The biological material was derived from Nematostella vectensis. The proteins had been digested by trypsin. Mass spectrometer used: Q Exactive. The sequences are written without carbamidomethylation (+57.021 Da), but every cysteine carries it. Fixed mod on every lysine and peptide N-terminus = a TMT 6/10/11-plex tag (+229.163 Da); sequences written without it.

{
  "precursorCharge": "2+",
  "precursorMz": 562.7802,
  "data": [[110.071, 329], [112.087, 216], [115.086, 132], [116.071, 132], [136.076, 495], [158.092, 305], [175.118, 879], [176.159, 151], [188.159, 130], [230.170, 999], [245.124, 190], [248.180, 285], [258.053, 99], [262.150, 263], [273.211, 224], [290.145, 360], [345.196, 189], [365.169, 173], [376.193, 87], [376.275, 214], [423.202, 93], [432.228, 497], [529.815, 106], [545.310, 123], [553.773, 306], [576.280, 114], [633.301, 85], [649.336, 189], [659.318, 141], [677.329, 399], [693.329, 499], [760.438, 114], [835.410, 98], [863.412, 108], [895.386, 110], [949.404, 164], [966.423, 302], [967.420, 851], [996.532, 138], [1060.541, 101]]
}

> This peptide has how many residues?
The peptide is 8 residues long.

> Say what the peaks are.
112.087 imm(R-NH3), 158.092 y1-NH3, 175.118 y1, 230.170 whole tag, 245.124 y2-NH3, 262.150 y2, 432.228 b2, 553.773 parent-H2O++, 576.280 b4, 649.336 a5, 659.318 b5-H2O, 677.329 b5, 693.329 y6, 835.410 a6, 863.412 b6

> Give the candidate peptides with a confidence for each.
SDSGTWSR
Confidence: 99%

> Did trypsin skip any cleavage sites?
Missed cleavages: none.

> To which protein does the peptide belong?
protein-tyrosine-phosphatase (NEMVEDRAFT_v1g182236, A7RUW8), residues 375 to 382.

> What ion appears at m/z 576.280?
Assignment for m/z 576.280: b4, i.e. the first 4 residues (SDSG), charge 1+.